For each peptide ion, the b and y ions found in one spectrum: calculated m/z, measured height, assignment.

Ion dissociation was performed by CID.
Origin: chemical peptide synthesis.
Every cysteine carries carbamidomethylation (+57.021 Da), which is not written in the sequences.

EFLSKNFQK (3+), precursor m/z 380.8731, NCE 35
<peaks>
(138.089 0.18%) <y2++>
(147.113 14.36%) <y1+>
(211.624 7.98%) <y3++>
(268.645 15.71%) <y4++>
(275.171 15.30%) <y2+>
(277.118 1.74%) <b2+>
(303.168 1.53%) <b5++>
(332.692 57.03%) <y5++>
(360.190 5.83%) <b6++>
(376.208 100.00%) <y6++>
(390.202 2.35%) <b3+>
(422.240 31.18%) <y3+>
(432.751 85.74%) <y7++>
(477.234 1.49%) <b4+>
(497.753 24.84%) <b8++>
(506.285 2.19%) <y8++>
(536.283 39.43%) <y4+>
(605.329 4.94%) <b5+>
(664.378 2.23%) <y5+>
(751.410 0.22%) <y6+>
(864.494 0.08%) <y7+>
</peaks>

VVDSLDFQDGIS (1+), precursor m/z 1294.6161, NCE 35
<peaks>
(391.182 1.06%) <y4+>
(401.203 0.53%) <b4+>
(514.287 1.79%) <b5+>
(519.241 9.97%) <y5+>
(629.314 3.52%) <b6+>
(666.309 8.20%) <y6+>
(776.383 9.53%) <b7+>
(781.336 6.56%) <y7+>
(894.420 2.29%) <y8+>
(904.441 30.69%) <b8+>
(981.452 3.38%) <y9+>
(1019.468 9.72%) <b9+>
(1076.490 22.01%) <b10+>
(1096.479 4.95%) <y10+>
(1189.573 100.00%) <b11+>
(1195.548 0.91%) <y11+>
</peaks>

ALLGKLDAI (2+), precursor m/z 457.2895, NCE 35
<peaks>
(132.102 1.28%) <y1+>
(185.128 35.57%) <b2+>
(203.139 2.43%) <y2+>
(242.168 0.34%) <b5++>
(280.176 0.14%) <y5++>
(298.213 13.56%) <b3+>
(318.166 0.84%) <y3+>
(355.234 1.36%) <b4+>
(356.224 1.66%) <b7++>
(365.229 25.44%) <y7++>
(391.742 3.05%) <b8++>
(421.771 3.91%) <y8++>
(431.250 1.37%) <y4+>
(483.329 1.76%) <b5+>
(559.345 2.41%) <y5+>
(596.413 2.14%) <b6+>
(616.366 46.78%) <y6+>
(711.440 9.14%) <b7+>
(729.451 100.00%) <y7+>
(782.477 22.81%) <b8+>
(842.535 0.24%) <y8+>
</peaks>

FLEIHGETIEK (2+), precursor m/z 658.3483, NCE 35
<peaks>
(261.160 31.74%) <b2+>
(276.155 5.90%) <y2+>
(310.169 0.71%) <y5++>
(389.239 2.16%) <y3+>
(390.202 35.01%) <b3+>
(407.209 11.69%) <y7++>
(463.751 7.60%) <y8++>
(464.232 7.60%) <b8++>
(490.287 16.77%) <y4+>
(503.286 11.97%) <b4+>
(520.774 3.25%) <b9++>
(528.272 24.74%) <y9++>
(584.814 18.73%) <y10++>
(585.295 18.73%) <b10++>
(619.330 6.82%) <y5+>
(640.345 79.88%) <b5+>
(676.351 67.38%) <y6+>
(697.367 2.79%) <b6+>
(813.410 100.00%) <y7+>
(826.409 12.32%) <b7+>
(926.494 42.68%) <y8+>
(927.457 19.18%) <b8+>
(1040.541 7.64%) <b9+>
(1055.537 31.98%) <y9+>
(1168.621 3.25%) <y10+>
(1169.584 23.05%) <b10+>
</peaks>

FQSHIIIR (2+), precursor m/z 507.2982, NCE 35
<peaks>
(175.119 9.67%) <y1+>
(250.616 0.71%) <b4++>
(257.689 0.25%) <y4++>
(276.134 25.32%) <b2+>
(288.203 7.26%) <y2+>
(307.158 0.21%) <b5++>
(326.219 5.37%) <y5++>
(363.166 7.37%) <b3+>
(369.735 16.37%) <y6++>
(401.287 20.65%) <y3+>
(420.242 0.18%) <b7++>
(433.764 2.92%) <y7++>
(500.225 4.66%) <b4+>
(514.371 12.32%) <y4+>
(613.309 11.05%) <b5+>
(651.430 24.45%) <y5+>
(726.393 6.83%) <b6+>
(738.462 100.00%) <y6+>
(839.477 8.76%) <b7+>
(866.521 3.74%) <y7+>
</peaks>

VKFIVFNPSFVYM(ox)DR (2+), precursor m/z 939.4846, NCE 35
<peaks>
(290.146 0.41%) <y2+>
(375.239 4.97%) <b3+>
(437.181 2.56%) <y3+>
(467.210 0.17%) <y7++>
(473.281 0.78%) <b8++>
(488.323 10.89%) <b4+>
(572.758 1.02%) <y9++>
(587.392 15.06%) <b5+>
(590.332 0.53%) <b10++>
(600.245 11.29%) <y4+>
(646.292 1.18%) <y10++>
(699.313 8.73%) <y5+>
(721.398 0.45%) <b12++>
(734.460 25.22%) <b6+>
(752.369 1.91%) <y12++>
(794.915 2.26%) <b13++>
(825.903 3.62%) <y13++>
(846.381 7.09%) <y6+>
(848.503 36.21%) <b7+>
(852.429 1.60%) <b14++>
(889.950 5.52%) <y14++>
(933.413 1.37%) <y7+>
(945.556 1.02%) <b8+>
(1030.466 100.00%) <y8+>
(1032.588 15.38%) <b9+>
(1144.509 48.17%) <y9+>
(1179.656 4.20%) <b10+>
(1278.724 8.41%) <b11+>
(1291.578 56.64%) <y10+>
(1390.646 29.44%) <y11+>
(1441.788 2.92%) <b12+>
(1503.730 7.75%) <y12+>
(1588.823 1.42%) <b13+>
(1650.798 10.11%) <y13+>
(1703.850 3.28%) <b14+>
(1778.893 0.16%) <y14+>
</peaks>

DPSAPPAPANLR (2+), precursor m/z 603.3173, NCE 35
<peaks>
(175.119 0.64%) <y1+>
(213.087 0.87%) <b2+>
(288.203 1.07%) <y2+>
(300.119 2.04%) <b3+>
(321.190 0.21%) <y6++>
(369.716 1.62%) <y7++>
(371.156 16.91%) <b4+>
(402.246 0.66%) <y3+>
(418.243 100.00%) <y8++>
(453.761 1.70%) <y9++>
(468.209 3.30%) <b5+>
(473.283 2.51%) <y4+>
(497.277 1.10%) <y10++>
(545.804 2.26%) <y11++>
(570.336 5.39%) <y5+>
(636.299 2.81%) <b7+>
(641.373 1.46%) <y6+>
(733.352 0.53%) <b8+>
(738.426 7.84%) <y7+>
(804.389 1.62%) <b9+>
(835.478 91.16%) <y8+>
(906.516 2.66%) <y9+>
(918.432 0.52%) <b10+>
(993.548 0.90%) <y10+>
(1031.516 0.86%) <b11+>
(1090.600 0.09%) <y11+>
</peaks>